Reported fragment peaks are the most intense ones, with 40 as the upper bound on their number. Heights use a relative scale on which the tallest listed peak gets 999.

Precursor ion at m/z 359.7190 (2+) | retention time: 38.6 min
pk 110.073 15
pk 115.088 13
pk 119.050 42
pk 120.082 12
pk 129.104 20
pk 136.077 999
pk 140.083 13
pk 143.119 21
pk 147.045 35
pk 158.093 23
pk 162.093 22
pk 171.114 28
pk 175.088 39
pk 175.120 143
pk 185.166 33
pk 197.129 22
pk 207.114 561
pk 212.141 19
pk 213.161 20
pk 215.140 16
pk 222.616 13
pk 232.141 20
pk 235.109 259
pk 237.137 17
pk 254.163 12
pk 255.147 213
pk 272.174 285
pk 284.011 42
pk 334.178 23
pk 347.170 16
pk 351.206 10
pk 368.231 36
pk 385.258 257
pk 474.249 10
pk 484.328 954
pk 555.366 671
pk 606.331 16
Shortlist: {"YAVLPR": "98%"}
Modified residues: none
Mass error: +8.5 ppm
Backbone bonds with an ion: 5 of 5
Order not shown by the fragments: none
Labelled peaks:
pk 110.073 15 = none
pk 115.088 13 = none
pk 119.050 42 = none
pk 120.082 12 = none
pk 129.104 20 = none
pk 136.077 999 = Y immonium
pk 140.083 13 = none
pk 143.119 21 = int AV-CO
pk 147.045 35 = none
pk 158.093 23 = y(1)-NH3+
pk 162.093 22 = none
pk 171.114 28 = int AV
pk 175.088 39 = none
pk 175.120 143 = y(1)+
pk 185.166 33 = int VL-CO
pk 197.129 22 = none
pk 207.114 561 = a(2)+
pk 212.141 19 = none
pk 213.161 20 = int VL
pk 215.140 16 = none
pk 222.616 13 = none
pk 232.141 20 = none
pk 235.109 259 = b(2)+
pk 237.137 17 = none
pk 254.163 12 = y(2)-H2O+
pk 255.147 213 = y(2)-NH3+
pk 272.174 285 = y(2)+
pk 284.011 42 = none
pk 334.178 23 = b(3)+
pk 347.170 16 = none
pk 351.206 10 = p-NH3++
pk 368.231 36 = y(3)-NH3+
pk 385.258 257 = y(3)+
pk 474.249 10 = none
pk 484.328 954 = y(4)+
pk 555.366 671 = y(5)+
pk 606.331 16 = none

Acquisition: Source organism: Homo sapiens. The proteins were cleaved with trypsin. Fragment ions were generated by HCD.